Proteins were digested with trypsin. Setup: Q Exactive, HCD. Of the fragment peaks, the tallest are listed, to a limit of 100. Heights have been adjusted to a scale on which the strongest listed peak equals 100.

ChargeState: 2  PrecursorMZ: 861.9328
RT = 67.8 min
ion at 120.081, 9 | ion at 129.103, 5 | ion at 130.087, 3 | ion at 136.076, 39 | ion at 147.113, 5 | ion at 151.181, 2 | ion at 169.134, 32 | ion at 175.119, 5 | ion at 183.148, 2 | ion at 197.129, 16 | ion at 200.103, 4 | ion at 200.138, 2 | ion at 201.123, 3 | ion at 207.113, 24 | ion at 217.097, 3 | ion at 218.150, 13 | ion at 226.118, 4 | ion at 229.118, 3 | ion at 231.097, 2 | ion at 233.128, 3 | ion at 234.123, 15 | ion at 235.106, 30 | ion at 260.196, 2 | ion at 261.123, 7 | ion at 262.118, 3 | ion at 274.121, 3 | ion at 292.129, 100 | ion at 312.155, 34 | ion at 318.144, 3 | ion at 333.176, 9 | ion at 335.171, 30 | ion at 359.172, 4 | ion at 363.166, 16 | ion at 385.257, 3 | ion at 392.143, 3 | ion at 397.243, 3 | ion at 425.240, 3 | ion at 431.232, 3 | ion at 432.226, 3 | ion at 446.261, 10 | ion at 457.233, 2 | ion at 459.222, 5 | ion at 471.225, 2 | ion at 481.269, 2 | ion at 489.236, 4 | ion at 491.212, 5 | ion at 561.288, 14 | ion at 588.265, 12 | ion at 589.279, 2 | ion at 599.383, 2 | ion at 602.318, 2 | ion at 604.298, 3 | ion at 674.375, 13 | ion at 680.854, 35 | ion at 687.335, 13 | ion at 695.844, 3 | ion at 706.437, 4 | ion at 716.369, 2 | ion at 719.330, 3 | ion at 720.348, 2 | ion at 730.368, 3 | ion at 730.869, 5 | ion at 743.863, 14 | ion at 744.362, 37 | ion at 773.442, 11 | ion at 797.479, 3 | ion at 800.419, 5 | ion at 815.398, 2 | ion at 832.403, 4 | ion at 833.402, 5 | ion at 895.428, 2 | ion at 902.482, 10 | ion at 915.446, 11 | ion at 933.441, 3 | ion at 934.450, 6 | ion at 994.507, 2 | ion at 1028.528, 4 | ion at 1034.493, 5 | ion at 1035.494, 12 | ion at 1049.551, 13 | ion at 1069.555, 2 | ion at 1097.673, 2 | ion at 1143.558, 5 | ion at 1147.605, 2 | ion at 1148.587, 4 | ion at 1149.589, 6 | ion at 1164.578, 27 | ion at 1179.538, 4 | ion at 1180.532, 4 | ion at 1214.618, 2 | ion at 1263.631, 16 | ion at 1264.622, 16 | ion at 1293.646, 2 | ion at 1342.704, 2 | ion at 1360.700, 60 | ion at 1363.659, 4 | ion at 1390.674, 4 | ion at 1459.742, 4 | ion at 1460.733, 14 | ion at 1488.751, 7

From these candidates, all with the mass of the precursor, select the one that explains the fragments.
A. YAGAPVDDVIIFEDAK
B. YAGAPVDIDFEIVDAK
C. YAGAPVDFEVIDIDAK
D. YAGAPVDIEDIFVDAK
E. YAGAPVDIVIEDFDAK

C - YAGAPVDFEVIDIDAK. Matched b and y ion counts: 14 for A, 15 for B, 17 for C, 14 for D and 14 for E.

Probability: 99%
Explained peaks:
mz,ion
120.08,imm F
129.10,y1-H2O
130.09,y1-NH3
136.08,imm Y
147.11,y1
169.13,int(PV-CO)
197.13,int(PV)
200.10,int(AGA)
200.14,y2-H2O
201.12,y2-NH3
207.11,a2
217.10,b2-H2O
218.15,y2
226.12,int(GAP)
229.12,int(EV)
235.11,b2
274.12,b3-H2O
292.13,b3
312.16,int(PVD)
333.18,y3
335.17,a4
363.17,b4
392.14,int(DFE)
446.26,y4
459.22,int(PVDF)
491.21,int(VDFE)
561.29,y5
588.27,int(PVDFE)
674.38,y6
680.85,y12 2+
687.34,int(PVDFEV)
716.37,y13 2+
773.44,y7
902.48,y8
1049.55,y9
1164.58,y10
1360.70,y12
1488.75,y14
Probable co-eluting peptide: NFPVDITTSPYFYR (2+), giving y1 175.12, b2 262.12, b3 359.17, y6 832.40, y7 933.44, y8 1034.49